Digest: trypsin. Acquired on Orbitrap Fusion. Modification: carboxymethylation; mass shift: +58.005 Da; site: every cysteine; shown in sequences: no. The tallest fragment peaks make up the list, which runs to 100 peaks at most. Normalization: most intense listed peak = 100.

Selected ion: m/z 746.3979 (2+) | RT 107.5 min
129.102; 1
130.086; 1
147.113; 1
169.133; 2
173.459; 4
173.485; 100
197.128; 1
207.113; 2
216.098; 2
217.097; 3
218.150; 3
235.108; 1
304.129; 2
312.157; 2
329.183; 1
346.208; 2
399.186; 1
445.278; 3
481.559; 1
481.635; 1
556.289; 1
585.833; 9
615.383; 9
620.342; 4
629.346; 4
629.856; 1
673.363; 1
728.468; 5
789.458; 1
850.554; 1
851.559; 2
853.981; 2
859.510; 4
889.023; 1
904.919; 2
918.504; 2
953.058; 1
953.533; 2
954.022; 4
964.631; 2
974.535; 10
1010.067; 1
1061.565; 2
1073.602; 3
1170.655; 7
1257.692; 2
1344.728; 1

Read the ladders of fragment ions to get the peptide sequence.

Converting the precursor at m/z 746.3979 (2+) to neutral mass gives 1490.781 Da.

Beginning at water plus a proton (19.018), read the y ions from the C-terminus:
y1 147.113: +128.095 = K
y2 218.150: +71.037 = A
y3 346.208: +128.058 = Q
y4 445.278: +99.070 = V
y6 615.383: +170.105 = a gap, perhaps A + V, or G + L/I
y7 728.468: +113.085 = L/I
y8 859.510: +131.042 = M
y9 974.535: +115.025 = D
y10 1073.602: +99.067 = V
y11 1170.655: +97.053 = P
y12 1257.692: +87.037 = S
y13 1344.728: +87.036 = S
MH+ minus the last y ion: 147.06 = F

So far the sequence reads FSSPVDML[170.105 Da]VQAK, with masses in place of the unread parts. L is written for L/I.

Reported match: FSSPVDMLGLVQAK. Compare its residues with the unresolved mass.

GL accounts for the 170.105 gap (calc. 170.106).
Total: 1490.780 Da calculated, 1490.781 Da from the precursor.

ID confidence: almost certain, 99%
Annotation: 129.10 [y(1)-H2O+] | 130.09 [y(1)-NH3+] | 147.11 [y(1)+] | 207.11 [a(2)+] | 217.10 [b(2)-H2O+] | 218.15 [y(2)+] | 235.11 [b(2)+] | 304.13 [b(3)-H2O+] | 312.16 [int. PVD] | 329.18 [y(3)-NH3+] | 346.21 [y(3)+] | 399.19 [int. SPVD] | 445.28 [y(4)+] | 585.83 [y(11)++] | 615.38 [y(6)+] | 620.34 [y(12)-H2O++] | 629.35 [y(12)++] | 728.47 [y(7)+] | 859.51 [y(8)+] | 974.54 [y(9)+] | 1073.60 [y(10)+] | 1170.66 [y(11)+] | 1257.69 [y(12)+] | 1344.73 [y(13)+]